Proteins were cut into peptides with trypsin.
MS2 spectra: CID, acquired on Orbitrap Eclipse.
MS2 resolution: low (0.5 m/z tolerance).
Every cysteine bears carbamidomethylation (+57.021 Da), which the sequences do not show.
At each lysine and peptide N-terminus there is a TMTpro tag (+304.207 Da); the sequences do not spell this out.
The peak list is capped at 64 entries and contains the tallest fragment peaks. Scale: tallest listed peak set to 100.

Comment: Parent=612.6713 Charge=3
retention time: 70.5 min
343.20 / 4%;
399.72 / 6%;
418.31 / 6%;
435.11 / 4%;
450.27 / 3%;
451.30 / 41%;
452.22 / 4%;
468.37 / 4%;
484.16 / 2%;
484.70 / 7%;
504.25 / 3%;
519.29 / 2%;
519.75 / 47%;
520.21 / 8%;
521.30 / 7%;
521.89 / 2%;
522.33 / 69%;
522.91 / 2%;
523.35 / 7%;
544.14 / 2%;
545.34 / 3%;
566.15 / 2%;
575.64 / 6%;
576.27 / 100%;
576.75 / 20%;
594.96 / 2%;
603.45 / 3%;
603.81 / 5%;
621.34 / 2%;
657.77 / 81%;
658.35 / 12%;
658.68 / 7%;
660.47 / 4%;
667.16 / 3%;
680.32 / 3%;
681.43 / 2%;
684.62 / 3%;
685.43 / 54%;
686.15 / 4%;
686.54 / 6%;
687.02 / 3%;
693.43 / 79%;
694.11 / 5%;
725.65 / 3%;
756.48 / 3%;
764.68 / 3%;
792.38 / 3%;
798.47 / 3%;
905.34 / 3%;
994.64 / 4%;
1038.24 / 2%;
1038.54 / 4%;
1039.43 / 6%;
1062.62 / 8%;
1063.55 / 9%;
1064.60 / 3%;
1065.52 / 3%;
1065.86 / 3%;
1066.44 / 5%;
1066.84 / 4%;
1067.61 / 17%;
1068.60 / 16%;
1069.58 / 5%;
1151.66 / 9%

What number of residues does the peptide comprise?
The peptide is 12 residues long.

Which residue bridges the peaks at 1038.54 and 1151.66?
The distance between the peaks is 113.12, which fits the residue mass of leucine or isoleucine (L/I), 113.08.

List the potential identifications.
LSMGCGGALYAK [99%]

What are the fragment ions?
b1 418.31, y1 451.30, y1 13C 452.22, b8^2+ 519.75, y2 522.33, b9^2+ 576.27, b10^2+ 657.77, y3 685.43, b4 or b11^2+ 693.43, y4 798.47, b8 1038.54, b9 1151.66